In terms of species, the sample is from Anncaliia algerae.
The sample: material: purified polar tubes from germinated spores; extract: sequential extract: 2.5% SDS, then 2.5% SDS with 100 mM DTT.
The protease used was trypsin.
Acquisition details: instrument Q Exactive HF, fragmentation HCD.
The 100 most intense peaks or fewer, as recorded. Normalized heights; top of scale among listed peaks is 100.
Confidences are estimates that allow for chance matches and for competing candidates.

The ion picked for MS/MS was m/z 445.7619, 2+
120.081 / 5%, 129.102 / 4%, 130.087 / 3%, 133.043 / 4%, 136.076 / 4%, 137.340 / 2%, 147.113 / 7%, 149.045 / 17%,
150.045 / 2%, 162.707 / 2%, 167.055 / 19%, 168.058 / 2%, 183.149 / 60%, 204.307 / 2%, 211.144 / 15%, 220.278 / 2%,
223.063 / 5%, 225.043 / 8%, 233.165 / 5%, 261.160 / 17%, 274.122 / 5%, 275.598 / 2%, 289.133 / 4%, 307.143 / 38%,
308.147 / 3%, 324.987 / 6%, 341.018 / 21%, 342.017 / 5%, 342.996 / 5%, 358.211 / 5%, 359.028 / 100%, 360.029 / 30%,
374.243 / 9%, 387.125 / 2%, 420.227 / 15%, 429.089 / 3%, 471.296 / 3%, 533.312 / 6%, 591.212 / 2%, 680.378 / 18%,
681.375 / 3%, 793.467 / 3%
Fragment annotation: 147.113 y1, 307.143 y2, 420.227 y3, 533.312 y4, 680.378 y5, 793.467 y6, 211.144 b2, 358.211 b3, 471.296 b4, 129.102 y1-18, 130.087 y1-17, 289.133 y2-18, 183.149 a2, 233.165 IF-28 internal, 261.160 IF internal, 274.122 IC[Carbamidomethyl] internal, 374.243 IFL internal, 120.081 imm. F, 133.043 imm. C(cam), 308.147 y2 iso1, 681.375 y5 iso1
Best hit: PIFLIC[Carbamidomethyl]K
Confidence: very strong, 99%
PTMs: carbamidomethylation on C6; Elemental formula: C43H71N9O9S; Share of listed intensity explained: 49%; Backbone bonds with an ion: 6 of 6; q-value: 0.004; From protein: Uncharacterized protein (H312_00434, A0A059F4Y8); Specificity: one end was not made by the enzyme